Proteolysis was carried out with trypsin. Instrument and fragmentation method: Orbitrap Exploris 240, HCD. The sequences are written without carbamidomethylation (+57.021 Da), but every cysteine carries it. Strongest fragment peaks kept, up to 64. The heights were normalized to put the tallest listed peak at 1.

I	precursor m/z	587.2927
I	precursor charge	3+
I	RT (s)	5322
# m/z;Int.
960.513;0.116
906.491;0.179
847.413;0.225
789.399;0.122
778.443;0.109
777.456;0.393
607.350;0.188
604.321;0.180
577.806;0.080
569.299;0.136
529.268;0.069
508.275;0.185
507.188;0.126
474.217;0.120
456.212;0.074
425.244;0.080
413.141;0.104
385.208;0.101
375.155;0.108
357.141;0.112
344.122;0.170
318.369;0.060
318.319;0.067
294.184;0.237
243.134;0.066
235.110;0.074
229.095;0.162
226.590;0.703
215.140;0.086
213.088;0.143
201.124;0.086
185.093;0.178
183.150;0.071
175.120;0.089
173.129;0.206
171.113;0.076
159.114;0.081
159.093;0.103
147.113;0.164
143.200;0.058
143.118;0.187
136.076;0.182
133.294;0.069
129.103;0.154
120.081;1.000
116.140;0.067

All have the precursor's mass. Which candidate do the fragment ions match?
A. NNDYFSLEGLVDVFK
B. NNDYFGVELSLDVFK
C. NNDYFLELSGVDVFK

Answer: A
In terms of matched b and y ions, the counts are 9 for A, 6 for B and 7 for C.

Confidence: firm
Assigned peaks:
| m/z | ion |
|---|---|
| 147.113 | y1 |
| 294.184 | y2 |
| 508.275 | y4 |
| 607.350 | y5 |
| 777.456 | y7 |
| 906.491 | y8 |
| 229.095 | b2 |
| 344.122 | b3 |
| 507.188 | b4 |
| 129.103 | y1-H2O |
| 143.118 | internal-GL-CO |
| 171.113 | internal-GL |
| 173.129 | internal-SL-CO |
| 201.124 | internal-SL |
| 215.140 | internal-LE-CO |
| 235.110 | internal-FS |
| 243.134 | internal-LE |
| 385.208 | internal-GLVD |
| 120.081 | F immonium |
| 136.076 | Y immonium |